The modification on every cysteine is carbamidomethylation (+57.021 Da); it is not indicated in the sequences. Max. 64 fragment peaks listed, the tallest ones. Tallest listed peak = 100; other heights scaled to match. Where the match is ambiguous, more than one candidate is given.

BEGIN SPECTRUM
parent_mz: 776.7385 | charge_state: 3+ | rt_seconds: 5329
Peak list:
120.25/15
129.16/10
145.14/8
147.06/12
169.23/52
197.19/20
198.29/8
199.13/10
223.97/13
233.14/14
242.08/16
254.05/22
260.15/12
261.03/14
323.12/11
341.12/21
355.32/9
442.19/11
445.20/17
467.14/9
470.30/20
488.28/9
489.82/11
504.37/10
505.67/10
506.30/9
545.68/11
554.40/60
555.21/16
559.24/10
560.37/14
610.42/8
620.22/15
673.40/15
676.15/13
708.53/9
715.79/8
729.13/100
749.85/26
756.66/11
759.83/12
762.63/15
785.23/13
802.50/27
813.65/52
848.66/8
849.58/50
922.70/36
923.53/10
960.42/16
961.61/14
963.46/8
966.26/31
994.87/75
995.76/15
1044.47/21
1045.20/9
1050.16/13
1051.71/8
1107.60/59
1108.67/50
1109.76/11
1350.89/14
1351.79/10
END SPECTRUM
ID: (+43.01)-TPVGSFAGAFGSVPAHELGATAIK (confidence 0.70)
Peak assignments:
y(23)^3+	729.13
y(21)^2+	994.87
y(11)^2+	554.40
y(11)	1107.60
y(17)^2+	813.65
y(11) M+1	1108.67
y(19)^2+	922.70
y(20)^2+	966.26
y(8)	802.50
y(15)^2+	749.85
y(22)^2+	1044.47
b(3)	341.12
y(9)^2+	470.30
b(10)-H2O	960.42
b(2)	242.08
y(7)	673.40
y(6)	560.37
y(16)^2+	785.23
y(14)^2+	676.15
y(2)	260.15
y(1)	147.06
b(3)-H2O	323.12
y(1)-H2O	129.16
b(5)-H2O	467.14
b(1)	145.14

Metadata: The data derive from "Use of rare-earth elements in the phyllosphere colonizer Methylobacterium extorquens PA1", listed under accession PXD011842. The material is from Methylorubrum extorquens PA1. The digesting enzyme was trypsin. Which instrument and fragmentation? Orbitrap Fusion and HCD. Fragment tolerance: 0.5 m/z.